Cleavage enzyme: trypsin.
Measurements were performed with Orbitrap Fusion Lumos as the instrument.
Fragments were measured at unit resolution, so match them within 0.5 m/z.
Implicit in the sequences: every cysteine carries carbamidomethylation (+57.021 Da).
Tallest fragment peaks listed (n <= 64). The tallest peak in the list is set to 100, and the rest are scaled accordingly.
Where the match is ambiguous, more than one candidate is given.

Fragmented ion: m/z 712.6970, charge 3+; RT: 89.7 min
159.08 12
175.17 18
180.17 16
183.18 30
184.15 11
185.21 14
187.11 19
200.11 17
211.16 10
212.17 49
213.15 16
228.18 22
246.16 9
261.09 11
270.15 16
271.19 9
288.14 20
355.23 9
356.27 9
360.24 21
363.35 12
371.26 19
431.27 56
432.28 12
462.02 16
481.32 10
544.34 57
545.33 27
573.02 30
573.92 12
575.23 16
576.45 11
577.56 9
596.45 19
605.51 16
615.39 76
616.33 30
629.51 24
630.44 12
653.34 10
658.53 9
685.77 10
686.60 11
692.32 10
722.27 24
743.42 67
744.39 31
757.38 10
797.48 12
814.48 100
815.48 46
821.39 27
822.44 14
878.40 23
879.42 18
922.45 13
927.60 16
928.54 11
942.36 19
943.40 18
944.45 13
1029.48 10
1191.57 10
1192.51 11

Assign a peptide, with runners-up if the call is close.
LM[+15.9949]GEQFVTGETIAQALANAR (confidence 0.99)

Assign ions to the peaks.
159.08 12 none
175.17 18 y1
180.17 16 none
183.18 30 none
184.15 11 none
185.21 14 none
187.11 19 none
200.11 17 none
211.16 10 none
212.17 49 none
213.15 16 none
228.18 22 y2-H2O
246.16 9 y2
261.09 11 b2
270.15 16 none
271.19 9 none
288.14 20 none
355.23 9 none
356.27 9 none
360.24 21 y3
363.35 12 none
371.26 19 none
431.27 56 y4
432.28 12 y4 iso1
462.02 16 none
481.32 10 none
544.34 57 y5
545.33 27 y5 iso1
573.02 30 none
573.92 12 none
575.23 16 b5
576.45 11 none
577.56 9 none
596.45 19 b11-H2O²⁺
605.51 16 b11²⁺
615.39 76 y6
616.33 30 y6 iso1
629.51 24 none
630.44 12 none
653.34 10 none
658.53 9 y13²⁺
685.77 10 none
686.60 11 none
692.32 10 none
722.27 24 b6
743.42 67 y7
744.39 31 y7 iso1
757.38 10 none
797.48 12 none
814.48 100 y8
815.48 46 y8 iso1
821.39 27 b7
822.44 14 b7 iso1
878.40 23 none
879.42 18 none
922.45 13 b8
927.60 16 y9
928.54 11 y9 iso1
942.36 19 none
943.40 18 none
944.45 13 none
1029.48 10 none
1191.57 10 b11-H2O
1192.51 11 none